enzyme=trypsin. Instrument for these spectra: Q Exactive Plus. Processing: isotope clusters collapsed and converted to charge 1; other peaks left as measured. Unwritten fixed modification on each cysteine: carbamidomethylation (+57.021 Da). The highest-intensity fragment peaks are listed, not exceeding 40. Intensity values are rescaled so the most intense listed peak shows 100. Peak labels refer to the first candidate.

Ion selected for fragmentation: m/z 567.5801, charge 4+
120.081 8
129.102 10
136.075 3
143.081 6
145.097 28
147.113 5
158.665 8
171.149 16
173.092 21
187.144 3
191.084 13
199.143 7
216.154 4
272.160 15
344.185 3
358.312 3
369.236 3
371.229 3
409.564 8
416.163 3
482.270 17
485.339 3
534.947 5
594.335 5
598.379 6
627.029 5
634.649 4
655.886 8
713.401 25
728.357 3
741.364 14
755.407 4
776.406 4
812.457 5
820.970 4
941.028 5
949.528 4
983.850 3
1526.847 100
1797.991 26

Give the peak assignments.
147.113 y1 +K | 485.339 y4 +PKL | 598.379 y10²⁺ | 655.886 y11²⁺ +D | 713.401 y12²⁺ +D | 1526.847 y13 +T | 1797.991 y16 +GTI | 173.092 b2 +TA | 272.160 b3 +V | 371.229 b4 +V | 129.102 y1-H2O | 755.407 y13-NH3²⁺ | 145.097 a2 | 171.149 int VV-CO | 199.143 int VV

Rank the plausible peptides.
TAVVVGTITDDVRVQEVPKLK
Est. probability: 99%
Also possible: -

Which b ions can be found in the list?
b2, b3 and b4.

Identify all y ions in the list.
y1, y4, y10, y11, y12, y13 and y16.

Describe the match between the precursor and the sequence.
From the calculated m/z, 567.5797, an error of +0.7 ppm follows.